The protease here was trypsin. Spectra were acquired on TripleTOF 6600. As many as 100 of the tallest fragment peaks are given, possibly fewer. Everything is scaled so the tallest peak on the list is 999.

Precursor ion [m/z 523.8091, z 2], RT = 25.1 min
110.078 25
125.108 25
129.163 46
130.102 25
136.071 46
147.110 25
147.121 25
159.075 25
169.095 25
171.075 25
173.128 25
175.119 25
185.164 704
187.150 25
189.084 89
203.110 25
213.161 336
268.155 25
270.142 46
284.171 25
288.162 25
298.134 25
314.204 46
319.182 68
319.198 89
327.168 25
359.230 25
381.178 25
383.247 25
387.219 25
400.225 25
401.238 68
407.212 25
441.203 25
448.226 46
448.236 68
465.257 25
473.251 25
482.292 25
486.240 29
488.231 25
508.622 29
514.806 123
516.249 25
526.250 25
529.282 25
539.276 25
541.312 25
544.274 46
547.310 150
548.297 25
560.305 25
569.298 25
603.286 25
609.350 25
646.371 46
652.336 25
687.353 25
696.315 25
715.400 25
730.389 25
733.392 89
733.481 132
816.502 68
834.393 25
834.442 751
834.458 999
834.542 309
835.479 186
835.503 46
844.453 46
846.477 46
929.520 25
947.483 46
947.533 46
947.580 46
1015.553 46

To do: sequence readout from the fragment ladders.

From precursor m/z 523.8091 and charge 2+, the neutral mass comes to 1045.604 Da.

The y ions, taken from the C-terminus, build up from water plus a proton (19.018):
y1 147.110: +128.092 = K
y3 319.198: +172.088 = tentatively A + T, order unknown
y4 448.236: +129.038 = E
y5 547.310: +99.074 = V
y6 646.371: +99.061 = V
y7 733.392: +87.021 = S
y8 834.458: +101.066 = T
y9 947.533: +113.075 = L/I
Remainder from the last y ion to MH+: 99.08 = V

The b-ion series, read from the N-terminus, with a start of 1.007 (one proton):
b2 213.161: +212.154 = tentatively L/I + V, order unknown
b3 314.204: +101.043 = T
b4 401.238: +87.034 = S

Putting the steps together: VLTSVVE[172.088 Da]K. This is not a full sequence. I and L are not distinguished.

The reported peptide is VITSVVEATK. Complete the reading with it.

172.088 Da is AT, whose residues add up to 172.085.
Peptide mass: 1045.602 Da (calculated).

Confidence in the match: 99%
Assigned peaks:
| m/z | ion |
|---|---|
| 147.110 | y1 |
| 171.075 | TS-H2O internal |
| 185.164 | a2 |
| 189.084 | TS internal |
| 213.161 | b2 |
| 314.204 | b3 |
| 319.198 | y3 |
| 387.219 | TSVV internal |
| 401.238 | b4 |
| 448.236 | y4 |
| 465.257 | y9-H2O++ |
| 482.292 | b5-H2O |
| 514.806 | prec-H2O++ |
| 529.282 | y5-H2O |
| 547.310 | y5 |
| 646.371 | y6 |
| 715.400 | y7-H2O |
| 733.392 | y7 |
| 834.458 | y8 |
| 929.520 | y9-H2O |
| 947.533 | y9 |